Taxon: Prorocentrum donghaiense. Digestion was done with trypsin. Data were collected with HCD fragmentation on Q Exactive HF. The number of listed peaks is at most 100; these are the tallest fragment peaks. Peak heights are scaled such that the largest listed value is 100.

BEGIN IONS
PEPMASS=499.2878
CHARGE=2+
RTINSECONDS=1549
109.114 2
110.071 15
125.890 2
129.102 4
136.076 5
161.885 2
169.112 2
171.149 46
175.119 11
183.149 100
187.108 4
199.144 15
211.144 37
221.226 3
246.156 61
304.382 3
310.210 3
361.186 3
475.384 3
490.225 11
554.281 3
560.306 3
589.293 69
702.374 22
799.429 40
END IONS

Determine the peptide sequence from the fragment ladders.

Neutral precursor mass: 996.561 Da, from m/z 499.2878 at charge 2+.

y ions in order from the C-terminus, measured from water plus a proton (19.018):
y1 175.119: +156.101 = R
y2 246.156: +71.037 = A
y3 361.186: +115.030 = D
y4 490.225: +129.039 = E
y5 589.293: +99.068 = V
y6 702.374: +113.081 = L/I
y7 799.429: +97.055 = P
From the last y ion to the whole peptide (MH+): 198.14 = perhaps V + V

These singly charged ions give only part of the sequence: <198.14>PLVEDAR. Mass does not tell L from I, so L stands for either.

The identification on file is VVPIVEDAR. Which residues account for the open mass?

- VV: calculated 198.137, observed 198.14
Peptide mass: 996.560 Da (calculated).

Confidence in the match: almost certain, 99%
Matched peaks:
| m/z | ion |
|---|---|
| 171.15 | a2 |
| 175.12 | y1 |
| 183.15 | PI-CO internal |
| 199.14 | b2 |
| 211.14 | PI internal |
| 246.16 | y2 |
| 310.21 | VPI internal |
| 361.19 | y3 |
| 490.23 | y4 |
| 554.28 | PIVED internal |
| 589.29 | y5 |
| 702.37 | y6 |
| 799.43 | y7 |